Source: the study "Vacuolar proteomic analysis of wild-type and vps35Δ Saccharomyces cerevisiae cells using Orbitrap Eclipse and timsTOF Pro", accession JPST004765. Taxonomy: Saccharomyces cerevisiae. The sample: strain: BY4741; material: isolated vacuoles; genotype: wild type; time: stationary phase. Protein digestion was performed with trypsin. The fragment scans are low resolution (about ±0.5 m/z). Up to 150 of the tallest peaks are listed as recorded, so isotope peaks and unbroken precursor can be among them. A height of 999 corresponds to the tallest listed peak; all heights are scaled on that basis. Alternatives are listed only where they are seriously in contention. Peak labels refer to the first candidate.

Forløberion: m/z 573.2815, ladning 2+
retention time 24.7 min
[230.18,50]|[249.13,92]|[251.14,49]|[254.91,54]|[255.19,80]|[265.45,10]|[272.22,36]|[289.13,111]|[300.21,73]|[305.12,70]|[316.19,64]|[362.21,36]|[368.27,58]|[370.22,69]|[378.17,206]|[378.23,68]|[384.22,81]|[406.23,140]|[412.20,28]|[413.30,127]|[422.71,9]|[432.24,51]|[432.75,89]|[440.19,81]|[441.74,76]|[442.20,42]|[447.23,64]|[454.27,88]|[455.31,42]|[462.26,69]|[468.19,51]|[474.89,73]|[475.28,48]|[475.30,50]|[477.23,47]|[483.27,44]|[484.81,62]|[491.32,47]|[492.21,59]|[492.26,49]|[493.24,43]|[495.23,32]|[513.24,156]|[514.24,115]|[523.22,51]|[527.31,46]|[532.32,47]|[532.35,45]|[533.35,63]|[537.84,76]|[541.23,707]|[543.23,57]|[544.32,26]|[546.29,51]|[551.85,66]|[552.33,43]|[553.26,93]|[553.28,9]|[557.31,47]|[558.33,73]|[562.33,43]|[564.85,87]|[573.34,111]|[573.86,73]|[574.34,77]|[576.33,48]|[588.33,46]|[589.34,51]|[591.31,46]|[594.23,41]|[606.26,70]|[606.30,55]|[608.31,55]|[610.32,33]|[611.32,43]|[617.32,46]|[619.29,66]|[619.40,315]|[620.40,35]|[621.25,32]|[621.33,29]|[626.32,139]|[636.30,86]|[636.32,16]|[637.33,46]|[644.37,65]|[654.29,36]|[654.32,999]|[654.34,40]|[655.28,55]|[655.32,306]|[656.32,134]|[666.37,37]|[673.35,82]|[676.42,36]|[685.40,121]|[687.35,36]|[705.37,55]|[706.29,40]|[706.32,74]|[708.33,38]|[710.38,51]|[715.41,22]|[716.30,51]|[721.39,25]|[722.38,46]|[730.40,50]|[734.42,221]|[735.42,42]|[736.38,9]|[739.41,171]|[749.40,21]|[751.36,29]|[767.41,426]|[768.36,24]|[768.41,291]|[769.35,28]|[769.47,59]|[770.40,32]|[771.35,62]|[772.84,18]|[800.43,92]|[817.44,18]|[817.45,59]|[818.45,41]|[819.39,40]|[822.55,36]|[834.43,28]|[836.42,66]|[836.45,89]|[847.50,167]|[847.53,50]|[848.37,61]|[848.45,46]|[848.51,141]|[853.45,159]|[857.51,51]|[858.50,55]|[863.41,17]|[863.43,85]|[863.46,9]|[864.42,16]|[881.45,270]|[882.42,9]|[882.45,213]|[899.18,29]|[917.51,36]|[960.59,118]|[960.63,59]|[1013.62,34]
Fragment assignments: b2 = 249.13 | y3-NH3 = 362.21 | b3 = 378.17 | y4-NH3 = 475.30 | a4 = 513.24 | b4-H2O = 523.22 | b4 = 541.23 | a5 = 626.32 | b5-H2O = 636.30 | b5 = 654.32 | a6 = 739.41 | b6-H2O = 749.40 | b6 = 767.41 | a7 = 853.45 | b7-H2O = 863.43 | b7 = 881.45 | b7 iso1 = 882.42
Leading candidate: TM[+15.9949]EYILNVF (95%)
Mods: oxidation on M2 | Calculated monoisotopic mass: 1144.5474 Da | Share of listed intensity explained: 30% | Bonds covered: 6 of 8 | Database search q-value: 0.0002 | Source protein: Aminopeptidase Y (APE3, P37302) | Species: Saccharomyces cerevisiae